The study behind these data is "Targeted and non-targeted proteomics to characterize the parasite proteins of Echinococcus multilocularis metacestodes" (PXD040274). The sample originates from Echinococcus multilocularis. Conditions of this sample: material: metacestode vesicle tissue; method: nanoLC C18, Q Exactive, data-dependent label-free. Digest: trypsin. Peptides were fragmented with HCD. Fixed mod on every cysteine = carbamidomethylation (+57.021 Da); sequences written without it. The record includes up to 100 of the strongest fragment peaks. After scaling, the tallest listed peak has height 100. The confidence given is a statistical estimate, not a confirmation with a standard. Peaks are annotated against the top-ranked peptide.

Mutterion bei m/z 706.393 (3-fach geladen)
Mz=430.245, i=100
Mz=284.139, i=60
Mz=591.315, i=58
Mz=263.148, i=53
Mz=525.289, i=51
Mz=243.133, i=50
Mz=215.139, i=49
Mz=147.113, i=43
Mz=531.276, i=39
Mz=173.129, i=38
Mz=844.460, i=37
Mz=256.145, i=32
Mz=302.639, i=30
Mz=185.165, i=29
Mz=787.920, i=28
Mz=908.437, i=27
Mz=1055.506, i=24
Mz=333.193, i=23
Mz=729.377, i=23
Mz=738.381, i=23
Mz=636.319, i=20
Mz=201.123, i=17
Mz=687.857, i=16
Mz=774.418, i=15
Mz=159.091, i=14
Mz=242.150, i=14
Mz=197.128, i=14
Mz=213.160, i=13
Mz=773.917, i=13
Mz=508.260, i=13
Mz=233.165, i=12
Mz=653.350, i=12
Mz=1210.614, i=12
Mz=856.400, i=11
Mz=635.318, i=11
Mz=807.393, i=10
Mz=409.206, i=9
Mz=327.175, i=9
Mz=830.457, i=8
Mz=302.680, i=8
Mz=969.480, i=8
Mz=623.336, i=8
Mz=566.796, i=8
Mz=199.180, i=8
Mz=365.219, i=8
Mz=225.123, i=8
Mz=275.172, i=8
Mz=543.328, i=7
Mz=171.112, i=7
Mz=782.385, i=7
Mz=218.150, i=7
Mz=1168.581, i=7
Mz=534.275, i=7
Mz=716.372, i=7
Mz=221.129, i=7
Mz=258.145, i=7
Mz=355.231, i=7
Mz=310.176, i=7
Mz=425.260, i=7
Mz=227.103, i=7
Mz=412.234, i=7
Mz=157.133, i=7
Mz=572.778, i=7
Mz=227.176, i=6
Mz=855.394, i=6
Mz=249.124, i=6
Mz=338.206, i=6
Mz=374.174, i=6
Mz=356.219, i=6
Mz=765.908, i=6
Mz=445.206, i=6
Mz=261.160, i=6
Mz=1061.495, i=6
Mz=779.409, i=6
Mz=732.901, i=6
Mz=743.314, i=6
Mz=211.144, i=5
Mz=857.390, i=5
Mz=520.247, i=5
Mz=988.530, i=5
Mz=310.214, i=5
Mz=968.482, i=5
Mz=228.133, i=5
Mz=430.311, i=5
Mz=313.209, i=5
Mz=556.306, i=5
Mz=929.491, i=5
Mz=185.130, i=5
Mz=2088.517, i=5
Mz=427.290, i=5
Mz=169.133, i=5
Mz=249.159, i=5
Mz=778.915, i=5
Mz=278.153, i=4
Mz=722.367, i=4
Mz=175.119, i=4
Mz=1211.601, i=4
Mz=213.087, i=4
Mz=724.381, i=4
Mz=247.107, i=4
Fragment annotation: 147.11 is y1, 159.09 is immonium W, 263.15 is b4^2, 310.21 is VLP internal, 313.21 is b2, 327.18 is b5^2, 333.19 is y2, 409.21 is PPVD internal, 412.23 is y3-H2O, 430.25 is y3, 508.26 is b4-NH3, 525.29 is b4, 531.28 is b9^2, 543.33 is y4, 566.80 is b10^2, 623.34 is b11^2, 636.32 is b5-NH3, 653.35 is b5, 687.86 is b12^2, 724.38 is y13-NH3^2, 729.38 is b13-H2O^2, 732.90 is y13^2, 738.38 is b13^2, 778.92 is b14-H2O^2, 779.41 is b14-NH3^2, 787.92 is b14^2, 844.46 is b15^2, 929.49 is b8-NH3
Candidate: RRPDQPPVDALETVLPWK
Confidence in the match: 90%
Alternatives: none in contention
Formula: C96H153N27O27
Matched intensity: 41%
Backbone bonds with an ion: 12 of 17
Residues the ladder does not order: P3-D4, P6-D9
Likely interfering peptide: ELLFTTDPEFAK, 2+, precursor 705.87. Ions: 218.15 is y2, 243.13 is b2, 356.22 is b3, 365.22 is y3, 591.32 is y5, 807.39 is y7, 908.44 is y8, 1055.51 is y9, 1168.58 is y10